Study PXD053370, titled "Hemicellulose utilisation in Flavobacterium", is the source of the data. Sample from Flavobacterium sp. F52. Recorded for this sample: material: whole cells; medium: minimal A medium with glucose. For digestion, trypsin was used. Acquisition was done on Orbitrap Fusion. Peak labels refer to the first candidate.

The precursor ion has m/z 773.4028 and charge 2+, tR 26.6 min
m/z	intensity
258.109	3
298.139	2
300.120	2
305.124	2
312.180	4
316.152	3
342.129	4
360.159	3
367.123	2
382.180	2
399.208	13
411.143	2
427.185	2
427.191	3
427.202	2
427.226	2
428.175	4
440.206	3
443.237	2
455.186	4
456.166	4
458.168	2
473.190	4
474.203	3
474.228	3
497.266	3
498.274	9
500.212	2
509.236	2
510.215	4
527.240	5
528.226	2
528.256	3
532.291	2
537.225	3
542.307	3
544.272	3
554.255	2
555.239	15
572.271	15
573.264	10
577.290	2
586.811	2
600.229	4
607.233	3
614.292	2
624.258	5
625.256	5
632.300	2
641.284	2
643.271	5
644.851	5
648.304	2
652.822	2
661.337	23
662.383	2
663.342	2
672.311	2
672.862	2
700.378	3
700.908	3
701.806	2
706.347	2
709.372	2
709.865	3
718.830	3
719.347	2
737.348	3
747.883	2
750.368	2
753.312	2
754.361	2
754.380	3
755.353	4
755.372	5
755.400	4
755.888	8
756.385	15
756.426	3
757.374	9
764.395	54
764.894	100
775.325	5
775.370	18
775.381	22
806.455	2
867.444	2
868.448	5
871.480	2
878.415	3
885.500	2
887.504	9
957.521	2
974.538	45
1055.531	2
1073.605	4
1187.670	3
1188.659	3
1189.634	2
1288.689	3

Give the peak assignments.
258.109 b2; 312.180 y2; 342.129 b3-NH3; 382.180 y3-NH3; 399.208 y3; 455.186 b4-H2O; 456.166 b4-NH3; 473.190 b4; 498.274 y4; 544.272 a5; 554.255 b5-H2O; 555.239 b5-NH3; 572.271 b5; 641.284 b6-H2O; 644.851 y11^2; 661.337 y5; 709.372 y12^2; 754.380 b7-H2O; 755.353 b7-NH3; 764.395 p-H2O^2; 764.894 p-NH3^2; 867.444 b8-H2O; 868.448 b8-NH3; 887.504 y7; 957.521 y8-NH3; 974.538 y8; 1073.605 y9; 1288.689 y11

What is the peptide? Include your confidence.
QETNVSILYVSHR
P(correct): 99%

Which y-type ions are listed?
y2, y3, y4, y5, y7, y8, y9, y11 and y12.

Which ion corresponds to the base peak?
The signal at m/z 764.894 corresponds to p-NH3^2, namely the whole peptide after loss of ammonia.